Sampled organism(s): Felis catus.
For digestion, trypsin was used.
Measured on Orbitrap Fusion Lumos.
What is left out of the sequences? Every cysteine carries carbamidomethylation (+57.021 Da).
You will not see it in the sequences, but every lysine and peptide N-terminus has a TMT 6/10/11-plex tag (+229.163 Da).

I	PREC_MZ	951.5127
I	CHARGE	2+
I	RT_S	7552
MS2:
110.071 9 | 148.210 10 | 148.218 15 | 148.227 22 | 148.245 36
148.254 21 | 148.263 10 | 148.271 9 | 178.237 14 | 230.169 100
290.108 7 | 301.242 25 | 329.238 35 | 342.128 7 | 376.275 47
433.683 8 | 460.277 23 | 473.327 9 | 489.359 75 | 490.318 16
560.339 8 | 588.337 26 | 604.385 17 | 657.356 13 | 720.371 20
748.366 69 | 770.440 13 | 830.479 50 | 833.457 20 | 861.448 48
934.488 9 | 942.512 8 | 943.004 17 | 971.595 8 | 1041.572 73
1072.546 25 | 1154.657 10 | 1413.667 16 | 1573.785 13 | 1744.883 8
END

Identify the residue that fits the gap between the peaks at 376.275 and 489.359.
Gap of 113.084 observed, consistent with residue mass 113.084 for leucine or isoleucine (L/I).

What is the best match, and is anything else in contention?
1) VMQCLPNPEDLK [high]

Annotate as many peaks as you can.
230.169 cleaved tag; 301.242 a1; 329.238 b1; 342.128 internal PED; 376.275 y1; 460.277 b2; 489.359 y2; 560.339 a3; 588.337 b3; 604.385 y3; 720.371 a4; 748.366 b4; 830.479 y5; 833.457 a5; 861.448 b5; 942.512 p-H2O^2+; 943.004 p-NH3^2+; 1041.572 y7; 1072.546 b7; 1154.657 y8; 1413.667 b10; 1573.785 y11

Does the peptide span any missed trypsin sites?
Zero missed sites.

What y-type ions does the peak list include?
y1, y2, y3, y5, y7, y8 and y11.